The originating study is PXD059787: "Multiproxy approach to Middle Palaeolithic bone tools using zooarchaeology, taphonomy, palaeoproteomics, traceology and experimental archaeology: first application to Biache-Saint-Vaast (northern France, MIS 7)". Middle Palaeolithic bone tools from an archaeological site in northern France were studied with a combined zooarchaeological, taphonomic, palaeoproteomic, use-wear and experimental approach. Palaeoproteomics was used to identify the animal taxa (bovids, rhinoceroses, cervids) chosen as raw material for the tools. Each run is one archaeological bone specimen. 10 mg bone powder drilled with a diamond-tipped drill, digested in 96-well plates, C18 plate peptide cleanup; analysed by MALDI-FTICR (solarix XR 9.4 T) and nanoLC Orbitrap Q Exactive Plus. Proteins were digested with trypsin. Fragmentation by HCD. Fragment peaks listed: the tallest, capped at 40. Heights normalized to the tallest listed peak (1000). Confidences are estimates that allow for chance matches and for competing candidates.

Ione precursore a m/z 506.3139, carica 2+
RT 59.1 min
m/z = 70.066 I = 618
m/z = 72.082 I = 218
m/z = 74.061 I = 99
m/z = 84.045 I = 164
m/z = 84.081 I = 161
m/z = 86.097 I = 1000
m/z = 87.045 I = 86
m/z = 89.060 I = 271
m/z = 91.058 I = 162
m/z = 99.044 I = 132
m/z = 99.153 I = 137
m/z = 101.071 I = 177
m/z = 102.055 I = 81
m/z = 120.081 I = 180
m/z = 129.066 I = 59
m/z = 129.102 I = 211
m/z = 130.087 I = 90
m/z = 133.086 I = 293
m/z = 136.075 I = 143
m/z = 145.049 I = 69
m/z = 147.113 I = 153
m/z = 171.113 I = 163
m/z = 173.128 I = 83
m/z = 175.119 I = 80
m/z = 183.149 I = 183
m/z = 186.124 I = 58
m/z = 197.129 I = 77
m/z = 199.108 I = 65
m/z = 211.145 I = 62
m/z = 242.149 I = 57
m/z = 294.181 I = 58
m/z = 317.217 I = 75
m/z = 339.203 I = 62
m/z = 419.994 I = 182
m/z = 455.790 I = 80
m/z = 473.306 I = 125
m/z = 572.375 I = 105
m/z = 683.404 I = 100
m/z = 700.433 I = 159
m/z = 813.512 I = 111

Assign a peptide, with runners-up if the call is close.
* TPLQVGVGLK (confidence 0.99)

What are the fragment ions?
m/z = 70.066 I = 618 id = Imm-P
m/z = 72.082 I = 218 id = Imm-V
m/z = 74.061 I = 99 id = a1
m/z = 84.045 I = 164 id = Imm-Q-NH3
m/z = 84.081 I = 161 id = Imm-K-NH3
m/z = 86.097 I = 1000 id = Imm-L/I
m/z = 87.045 I = 86 id = ?
m/z = 89.060 I = 271 id = ?
m/z = 91.058 I = 162 id = ?
m/z = 99.044 I = 132 id = ?
m/z = 99.153 I = 137 id = ?
m/z = 101.071 I = 177 id = Imm-Q
m/z = 102.055 I = 81 id = ?
m/z = 120.081 I = 180 id = ?
m/z = 129.066 I = 59 id = ?
m/z = 129.102 I = 211 id = y1-H2O
m/z = 130.087 I = 90 id = y1-NH3
m/z = 133.086 I = 293 id = ?
m/z = 136.075 I = 143 id = ?
m/z = 145.049 I = 69 id = ?
m/z = 147.113 I = 153 id = y1
m/z = 171.113 I = 163 id = a2
m/z = 173.128 I = 83 id = ?
m/z = 175.119 I = 80 id = ?
m/z = 183.149 I = 183 id = PL-CO internal
m/z = 186.124 I = 58 id = ?
m/z = 197.129 I = 77 id = ?
m/z = 199.108 I = 65 id = b2
m/z = 211.145 I = 62 id = PL internal
m/z = 242.149 I = 57 id = LQ internal
m/z = 294.181 I = 58 id = b3-H2O
m/z = 317.217 I = 75 id = y3
m/z = 339.203 I = 62 id = PLQ internal
m/z = 419.994 I = 182 id = ?
m/z = 455.790 I = 80 id = y9^2
m/z = 473.306 I = 125 id = y5
m/z = 572.375 I = 105 id = y6
m/z = 683.404 I = 100 id = y7-NH3
m/z = 700.433 I = 159 id = y7
m/z = 813.512 I = 111 id = y8

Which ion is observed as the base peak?
That's Imm-L/I at m/z 86.097, in other words the immonium ion of leucine or isoleucine.

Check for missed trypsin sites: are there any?
No, none.

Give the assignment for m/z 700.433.
Peak at m/z 700.433, assigned y7: the last 7 residues (QVGVGLK), charge 1+.

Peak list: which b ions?
b2.